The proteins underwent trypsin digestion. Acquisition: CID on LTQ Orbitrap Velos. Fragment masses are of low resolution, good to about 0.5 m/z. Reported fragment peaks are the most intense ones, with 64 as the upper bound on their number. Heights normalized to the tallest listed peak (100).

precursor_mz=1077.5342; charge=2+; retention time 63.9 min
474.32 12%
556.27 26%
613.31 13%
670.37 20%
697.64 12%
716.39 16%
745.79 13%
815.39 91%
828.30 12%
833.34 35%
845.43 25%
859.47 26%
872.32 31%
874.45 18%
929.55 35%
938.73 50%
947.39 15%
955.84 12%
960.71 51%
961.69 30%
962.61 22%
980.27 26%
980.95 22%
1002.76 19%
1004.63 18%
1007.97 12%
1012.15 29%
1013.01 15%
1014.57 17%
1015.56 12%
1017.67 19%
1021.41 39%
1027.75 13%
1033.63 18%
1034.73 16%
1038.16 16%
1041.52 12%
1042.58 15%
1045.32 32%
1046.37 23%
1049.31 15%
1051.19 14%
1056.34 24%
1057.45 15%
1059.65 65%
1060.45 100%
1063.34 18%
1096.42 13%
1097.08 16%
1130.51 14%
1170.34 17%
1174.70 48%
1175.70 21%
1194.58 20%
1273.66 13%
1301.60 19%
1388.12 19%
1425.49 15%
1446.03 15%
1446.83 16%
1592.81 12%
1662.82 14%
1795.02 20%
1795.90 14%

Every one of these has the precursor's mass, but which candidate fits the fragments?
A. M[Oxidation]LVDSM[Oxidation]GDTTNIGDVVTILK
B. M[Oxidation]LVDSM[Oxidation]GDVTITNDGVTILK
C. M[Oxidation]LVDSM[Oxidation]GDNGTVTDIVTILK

Answer: B

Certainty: 99%
Marked peaks: 960.71 -> y9, 938.73 -> y18-H2O^2, 1174.70 -> y11, 961.69 -> y9 13C, 859.47 -> y8, 980.27 -> b9, 1175.70 -> y11 13C, 1795.02 -> y17, 1194.58 -> b11, 1063.34 -> b10-H2O, 1446.03 -> y14, 1662.82 -> b16-H2O or y16-NH3, 1795.90 -> y17 13C, 1273.66 -> y12, 474.32 -> y4, 1592.81 -> y15